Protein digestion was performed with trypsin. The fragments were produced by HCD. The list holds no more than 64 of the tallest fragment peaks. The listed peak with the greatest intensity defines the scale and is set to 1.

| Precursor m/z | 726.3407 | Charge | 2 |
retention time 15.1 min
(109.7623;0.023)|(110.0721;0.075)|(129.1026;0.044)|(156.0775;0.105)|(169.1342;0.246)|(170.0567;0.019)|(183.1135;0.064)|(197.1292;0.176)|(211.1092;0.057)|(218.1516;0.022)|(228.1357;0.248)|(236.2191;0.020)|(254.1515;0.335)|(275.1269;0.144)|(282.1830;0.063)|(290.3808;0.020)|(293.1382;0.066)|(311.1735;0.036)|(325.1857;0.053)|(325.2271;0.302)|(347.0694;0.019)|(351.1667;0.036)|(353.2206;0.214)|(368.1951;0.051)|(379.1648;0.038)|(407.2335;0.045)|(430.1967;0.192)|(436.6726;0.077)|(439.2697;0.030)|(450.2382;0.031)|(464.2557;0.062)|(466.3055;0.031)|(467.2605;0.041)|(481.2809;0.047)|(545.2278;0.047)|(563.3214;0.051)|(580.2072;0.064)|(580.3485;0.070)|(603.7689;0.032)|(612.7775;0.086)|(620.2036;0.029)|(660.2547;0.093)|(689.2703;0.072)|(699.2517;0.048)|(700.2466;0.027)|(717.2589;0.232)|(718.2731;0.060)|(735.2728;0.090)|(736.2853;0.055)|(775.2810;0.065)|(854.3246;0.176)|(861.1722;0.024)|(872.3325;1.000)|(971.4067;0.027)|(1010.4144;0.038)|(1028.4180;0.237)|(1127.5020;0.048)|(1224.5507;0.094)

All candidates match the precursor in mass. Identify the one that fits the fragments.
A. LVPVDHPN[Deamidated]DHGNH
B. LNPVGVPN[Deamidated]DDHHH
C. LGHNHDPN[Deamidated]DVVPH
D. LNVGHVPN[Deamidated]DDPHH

B - LNPVGVPN[Deamidated]DDHHH. For the b and y ions, the match counts are 1 for A, 17 for B, 1 for C and 6 for D.

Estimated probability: 99%
Assigned peaks:
ion	m/z
Imm-H	110.0721
y1	156.0775
internal PV-CO	169.1342
internal PV	197.1292
b2-NH3	211.1092
b2	228.1357
internal PVG	254.1515
y2-H2O	275.1269
y2	293.1382
internal NPV	311.1735
b3	325.1857
internal PVGV	353.2206
internal NPVG	368.1951
b4-NH3	407.2335
y3	430.1967
y7^2	436.6726
b5-NH3	464.2557
b5	481.2809
y4	545.2278
b6-NH3	563.3214
internal PN[Deamidated]DDH	580.2072
b6	580.3485
y11-H2O^2	603.7689
y11^2	612.7775
y5	660.2547
internal PN[Deamidated]DDHH	717.2589
y6	775.2810
y7-H2O	854.3246
y7	872.3325
y8	971.4067
y9-H2O	1010.4144
y9	1028.4180
y10	1127.5020
y11	1224.5507